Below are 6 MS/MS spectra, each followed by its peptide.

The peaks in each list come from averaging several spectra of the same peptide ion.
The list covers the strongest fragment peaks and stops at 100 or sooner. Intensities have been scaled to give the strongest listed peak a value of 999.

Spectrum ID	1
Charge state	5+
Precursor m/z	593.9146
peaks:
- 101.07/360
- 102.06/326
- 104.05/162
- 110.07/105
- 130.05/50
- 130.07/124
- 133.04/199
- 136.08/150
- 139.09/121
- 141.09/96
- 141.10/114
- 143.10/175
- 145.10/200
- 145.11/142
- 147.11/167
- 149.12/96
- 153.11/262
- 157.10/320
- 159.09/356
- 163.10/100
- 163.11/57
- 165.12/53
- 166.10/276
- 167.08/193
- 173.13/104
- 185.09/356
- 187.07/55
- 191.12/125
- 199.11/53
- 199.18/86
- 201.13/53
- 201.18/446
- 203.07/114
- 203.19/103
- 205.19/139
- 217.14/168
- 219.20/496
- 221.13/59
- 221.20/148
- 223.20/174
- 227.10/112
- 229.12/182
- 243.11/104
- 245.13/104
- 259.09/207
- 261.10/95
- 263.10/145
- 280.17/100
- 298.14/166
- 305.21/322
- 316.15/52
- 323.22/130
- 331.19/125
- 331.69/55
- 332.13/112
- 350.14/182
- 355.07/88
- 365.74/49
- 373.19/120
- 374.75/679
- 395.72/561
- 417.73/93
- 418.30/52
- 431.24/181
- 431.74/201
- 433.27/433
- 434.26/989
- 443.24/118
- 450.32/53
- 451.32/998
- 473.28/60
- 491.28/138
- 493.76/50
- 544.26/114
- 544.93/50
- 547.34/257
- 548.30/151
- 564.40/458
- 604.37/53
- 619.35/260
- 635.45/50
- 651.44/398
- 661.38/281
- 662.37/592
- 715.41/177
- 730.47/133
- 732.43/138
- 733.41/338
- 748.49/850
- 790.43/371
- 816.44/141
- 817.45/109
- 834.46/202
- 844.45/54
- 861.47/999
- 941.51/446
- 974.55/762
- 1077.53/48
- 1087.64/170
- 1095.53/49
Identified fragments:
mz,ion
451.32,y1
564.40,y2
651.44,y3
748.49,y4
374.75,y4^2
434.26,b1
547.34,b2
662.37,b3
733.41,b4
834.46,b5
1095.53,b7
730.47,y4-H2O
365.74,y4-H2O^2
816.44,b5-H2O
1077.53,b7-H2O
298.14,DSL-H2O internal
316.15,DSL internal
332.13,FDS-H2O internal
350.14,FDS internal
101.07,Q immonium
102.06,E immonium
133.04,C(cam) immonium
305.21,intact tag
817.45,b5-H2O iso1
ID: (+304.21)-EIDATC(+57.02)TFSNQAFDSLIPSLK(+304.21)
Confidence in the match: confident, 99%
PTMs: an iTRAQ 8-plex tag on the N-terminus, carbamidomethylation on C6 and an iTRAQ 8-plex tag on K21 | Share of listed intensity explained: 37% | Order not fixed by the main ion series: C6-T7, F8-I17

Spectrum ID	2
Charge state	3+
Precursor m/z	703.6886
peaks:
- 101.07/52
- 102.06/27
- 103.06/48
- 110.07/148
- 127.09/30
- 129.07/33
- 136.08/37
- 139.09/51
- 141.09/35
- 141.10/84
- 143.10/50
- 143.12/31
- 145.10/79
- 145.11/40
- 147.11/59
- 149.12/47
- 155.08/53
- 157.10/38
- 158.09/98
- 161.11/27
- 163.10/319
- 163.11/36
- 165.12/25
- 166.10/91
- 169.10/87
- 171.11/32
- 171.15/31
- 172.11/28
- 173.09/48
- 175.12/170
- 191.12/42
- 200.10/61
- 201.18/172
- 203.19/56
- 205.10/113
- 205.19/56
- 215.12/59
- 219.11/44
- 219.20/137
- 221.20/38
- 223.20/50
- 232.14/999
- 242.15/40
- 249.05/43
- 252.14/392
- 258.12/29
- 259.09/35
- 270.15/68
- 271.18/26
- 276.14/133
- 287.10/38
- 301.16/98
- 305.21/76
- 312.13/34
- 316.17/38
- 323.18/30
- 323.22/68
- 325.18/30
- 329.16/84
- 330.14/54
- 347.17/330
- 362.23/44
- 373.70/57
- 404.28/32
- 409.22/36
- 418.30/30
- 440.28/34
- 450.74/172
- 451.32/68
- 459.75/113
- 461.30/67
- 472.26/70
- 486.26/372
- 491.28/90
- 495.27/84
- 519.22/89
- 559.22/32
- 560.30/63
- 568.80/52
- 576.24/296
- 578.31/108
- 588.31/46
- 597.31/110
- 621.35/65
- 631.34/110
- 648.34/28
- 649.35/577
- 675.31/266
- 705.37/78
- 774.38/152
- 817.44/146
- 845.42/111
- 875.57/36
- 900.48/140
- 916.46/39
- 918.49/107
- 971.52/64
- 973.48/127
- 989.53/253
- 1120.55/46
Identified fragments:
mz,ion
175.12,y1
232.14,y2
347.17,y3
519.22,y5
576.24,y6
675.31,y7
774.38,y8
845.42,y9
916.46,y10
973.48,y11
1120.55,y12
362.23,b1
491.28,b2
578.31,b3
649.35,b4
817.44,b6
918.49,b7
989.53,b8
158.09,y1-NH3
215.12,y2-NH3
329.16,y3-H2O
330.14,y3-NH3
559.22,y6-NH3
560.30,b3-H2O
631.34,b4-H2O
900.48,b7-H2O
971.52,b8-H2O
621.35,a4
101.07,GA-CO internal
129.07,GA internal
141.10,AP-CO internal
143.12,AV-CO internal
145.10,AT-CO internal
155.08,AT-H2O internal
157.10,VG internal
169.10,AP internal
171.11,AV internal
173.09,AT internal
191.12,AF-CO internal
200.10,GAA internal
205.10,FG internal
219.11,AF internal
242.15,AAV internal
252.14,PAT-H2O internal
270.15,PAT internal
276.14,AFG internal
102.06,E immonium
305.21,intact tag
ID: (+304.21)-GESAPATAFGAAVVGGDN(+0.98)GR
Confidence in the match: confident, 99%
PTMs: an iTRAQ 8-plex tag on the N-terminus and deamidation on N18 | Share of listed intensity explained: 64% | Order not fixed by the main ion series: P5-A6, G16-D17

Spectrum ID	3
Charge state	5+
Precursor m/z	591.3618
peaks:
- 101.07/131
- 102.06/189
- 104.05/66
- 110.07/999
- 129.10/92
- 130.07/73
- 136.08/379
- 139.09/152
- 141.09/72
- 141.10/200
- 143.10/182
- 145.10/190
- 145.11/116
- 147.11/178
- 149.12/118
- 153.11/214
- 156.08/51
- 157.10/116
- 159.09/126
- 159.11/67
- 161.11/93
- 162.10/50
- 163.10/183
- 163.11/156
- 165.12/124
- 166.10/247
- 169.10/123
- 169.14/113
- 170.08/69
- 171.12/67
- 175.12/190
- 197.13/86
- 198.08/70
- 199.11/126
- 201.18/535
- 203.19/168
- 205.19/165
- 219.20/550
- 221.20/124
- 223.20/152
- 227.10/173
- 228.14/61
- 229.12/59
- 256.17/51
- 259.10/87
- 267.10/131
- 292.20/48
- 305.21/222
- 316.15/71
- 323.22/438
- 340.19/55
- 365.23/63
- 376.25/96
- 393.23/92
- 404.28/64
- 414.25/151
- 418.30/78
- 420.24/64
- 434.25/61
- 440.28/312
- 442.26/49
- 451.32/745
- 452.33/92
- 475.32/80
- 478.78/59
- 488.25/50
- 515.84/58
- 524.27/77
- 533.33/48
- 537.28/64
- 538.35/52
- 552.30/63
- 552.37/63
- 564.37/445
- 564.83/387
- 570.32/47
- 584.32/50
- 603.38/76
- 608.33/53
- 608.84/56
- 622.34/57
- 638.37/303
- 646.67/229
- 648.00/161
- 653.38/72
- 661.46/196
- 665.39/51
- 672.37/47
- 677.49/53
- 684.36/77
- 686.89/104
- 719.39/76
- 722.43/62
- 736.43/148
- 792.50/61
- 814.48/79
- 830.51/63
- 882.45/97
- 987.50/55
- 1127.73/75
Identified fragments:
mz,ion
175.12,y1
159.11,y3^2
414.25,y4
515.84,y7^2
1127.73,y8
564.37,y8^2
434.25,b1
564.83,b4^2
638.37,b5^2
686.89,b6^2
736.43,b7^2
814.48,b9^2
199.11,y4-NH3^2
102.06,E immonium
305.21,intact tag
ID: (+304.21)-EK(+304.21)FDFPVVGVVPAIK(+304.21)PAAR
Confidence in the match: confident, 99%
PTMs: an iTRAQ 8-plex tag on the N-terminus, an iTRAQ 8-plex tag on K2 and an iTRAQ 8-plex tag on K15 | Share of listed intensity explained: 18% | Order not fixed by the main ion series: K2-D4, V8-G9, A13-K15

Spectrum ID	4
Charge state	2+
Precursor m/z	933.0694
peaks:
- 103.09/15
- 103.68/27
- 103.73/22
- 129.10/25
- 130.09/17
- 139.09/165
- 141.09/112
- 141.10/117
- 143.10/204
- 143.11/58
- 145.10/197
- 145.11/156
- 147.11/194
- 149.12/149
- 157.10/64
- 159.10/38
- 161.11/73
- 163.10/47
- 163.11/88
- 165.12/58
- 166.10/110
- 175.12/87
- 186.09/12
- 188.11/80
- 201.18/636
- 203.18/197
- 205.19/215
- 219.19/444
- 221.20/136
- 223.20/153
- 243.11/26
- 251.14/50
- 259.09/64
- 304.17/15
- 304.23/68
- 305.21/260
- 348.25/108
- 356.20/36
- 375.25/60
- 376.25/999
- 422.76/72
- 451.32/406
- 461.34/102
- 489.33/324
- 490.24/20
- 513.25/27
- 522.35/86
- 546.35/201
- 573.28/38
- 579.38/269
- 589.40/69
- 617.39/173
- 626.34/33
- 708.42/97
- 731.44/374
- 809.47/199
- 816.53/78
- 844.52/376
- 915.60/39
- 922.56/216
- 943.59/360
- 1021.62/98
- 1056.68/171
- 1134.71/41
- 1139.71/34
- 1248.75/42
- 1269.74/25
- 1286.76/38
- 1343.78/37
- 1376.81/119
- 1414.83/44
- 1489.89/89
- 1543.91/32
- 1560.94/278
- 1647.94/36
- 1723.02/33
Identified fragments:
mz,ion
451.32,y1
522.35,y2
579.38,y3
708.42,y4
809.47,y5
922.56,y6
1021.62,y7
1134.71,y8
1248.75,y9
1376.81,y11
1489.89,y12
376.25,b1
489.33,b2
546.35,b3
617.39,b4
731.44,b5
844.52,b6
943.59,b7
1056.68,b8
1286.76,b10
1343.78,b11
1414.83,b12
1139.71,b9-H2O
1269.74,b10-NH3
348.25,a1
461.34,a2
589.40,a4
816.53,a6
915.60,a7
186.09,AN internal
243.11,GAN internal
356.20,LGAN internal
305.21,intact tag
ID: (+304.21)-ALGANLVLTEGAK(+304.21)
Confidence in the match: confident, 99%
PTMs: an iTRAQ 8-plex tag on the N-terminus and an iTRAQ 8-plex tag on K13 | Share of listed intensity explained: 54% | Order not fixed by the main ion series: none

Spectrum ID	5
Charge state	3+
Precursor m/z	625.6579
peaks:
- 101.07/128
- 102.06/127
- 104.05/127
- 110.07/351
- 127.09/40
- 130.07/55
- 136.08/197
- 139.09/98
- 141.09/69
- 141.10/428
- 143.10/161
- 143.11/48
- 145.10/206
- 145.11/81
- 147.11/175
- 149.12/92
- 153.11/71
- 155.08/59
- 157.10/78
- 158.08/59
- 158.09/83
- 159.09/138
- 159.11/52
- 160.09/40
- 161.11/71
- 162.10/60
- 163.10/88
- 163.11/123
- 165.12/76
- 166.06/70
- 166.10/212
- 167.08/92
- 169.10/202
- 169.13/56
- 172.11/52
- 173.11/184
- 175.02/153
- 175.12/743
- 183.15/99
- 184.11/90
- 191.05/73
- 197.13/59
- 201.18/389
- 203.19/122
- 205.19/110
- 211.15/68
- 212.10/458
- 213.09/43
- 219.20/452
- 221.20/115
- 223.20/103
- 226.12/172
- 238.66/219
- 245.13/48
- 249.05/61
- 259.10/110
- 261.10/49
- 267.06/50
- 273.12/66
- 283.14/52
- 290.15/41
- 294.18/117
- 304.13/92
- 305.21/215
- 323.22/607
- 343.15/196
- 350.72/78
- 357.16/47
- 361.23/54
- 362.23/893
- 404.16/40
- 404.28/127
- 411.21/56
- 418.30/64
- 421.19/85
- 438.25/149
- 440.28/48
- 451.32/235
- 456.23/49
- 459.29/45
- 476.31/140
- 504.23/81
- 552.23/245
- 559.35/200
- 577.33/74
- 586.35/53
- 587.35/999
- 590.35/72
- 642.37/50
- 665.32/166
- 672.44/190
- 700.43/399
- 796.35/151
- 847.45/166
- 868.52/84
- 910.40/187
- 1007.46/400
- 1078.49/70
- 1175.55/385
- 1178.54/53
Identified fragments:
mz,ion
175.12,y1
290.15,y2
421.19,y3
552.23,y4
665.32,y5
796.35,y6
910.40,y7
1007.46,y8
504.23,y8^2
1078.49,y9
1175.55,y10
362.23,b1
459.29,b2
587.35,b3
700.43,b4
868.52,b6
158.09,y1-NH3
273.12,y2-NH3
404.16,y3-NH3
559.35,a3
672.44,a4
283.14,APN internal
343.15,PNM internal
456.23,PNML internal
101.07,Q immonium
104.05,M immonium
305.21,intact tag
ID: (+304.21)-GPQLPAPNMLMMDR
Confidence in the match: confident, 99%
PTMs: an iTRAQ 8-plex tag on the N-terminus | Share of listed intensity explained: 41% | Order not fixed by the main ion series: none

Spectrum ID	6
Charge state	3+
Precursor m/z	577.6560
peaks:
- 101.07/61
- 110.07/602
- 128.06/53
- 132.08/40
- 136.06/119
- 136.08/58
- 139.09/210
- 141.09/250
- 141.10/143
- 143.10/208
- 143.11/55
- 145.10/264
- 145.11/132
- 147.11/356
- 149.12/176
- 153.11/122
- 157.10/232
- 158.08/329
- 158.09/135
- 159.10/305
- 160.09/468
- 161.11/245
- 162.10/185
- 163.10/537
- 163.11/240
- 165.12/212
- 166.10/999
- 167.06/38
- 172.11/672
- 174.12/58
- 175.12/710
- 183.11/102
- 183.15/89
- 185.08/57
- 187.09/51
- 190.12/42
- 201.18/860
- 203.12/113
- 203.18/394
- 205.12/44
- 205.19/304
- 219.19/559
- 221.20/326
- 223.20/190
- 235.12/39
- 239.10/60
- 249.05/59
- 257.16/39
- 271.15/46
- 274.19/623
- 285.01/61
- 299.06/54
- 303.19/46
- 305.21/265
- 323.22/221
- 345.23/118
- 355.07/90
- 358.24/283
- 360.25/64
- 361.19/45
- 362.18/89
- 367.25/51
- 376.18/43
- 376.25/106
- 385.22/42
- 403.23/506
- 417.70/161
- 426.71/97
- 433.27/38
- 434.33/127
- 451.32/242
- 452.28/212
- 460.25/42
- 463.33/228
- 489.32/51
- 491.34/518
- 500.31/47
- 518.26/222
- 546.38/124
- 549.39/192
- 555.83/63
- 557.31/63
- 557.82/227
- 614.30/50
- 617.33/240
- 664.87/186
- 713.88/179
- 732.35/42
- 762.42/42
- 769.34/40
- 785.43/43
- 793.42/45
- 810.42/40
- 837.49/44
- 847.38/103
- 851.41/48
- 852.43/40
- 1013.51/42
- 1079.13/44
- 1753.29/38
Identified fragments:
mz,ion
175.12,y1
274.19,y2
403.23,y3
518.26,y4
617.33,y5
732.35,y6
847.38,y7
452.28,b1
500.31,b3^2
557.82,b4^2
664.87,b6^2
158.09,y1-NH3
257.16,y2-NH3
385.22,y3-H2O
305.21,intact tag
ID: (+304.21)-FK(+304.21)DDVN(+0.98)EVR
Confidence in the match: confident, 99%
PTMs: an iTRAQ 8-plex tag on the N-terminus, an iTRAQ 8-plex tag on K2 and deamidation on N6 | Share of listed intensity explained: 20% | Order not fixed by the main ion series: none

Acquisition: Derived from Escherichia coli. Frag. method: HCD.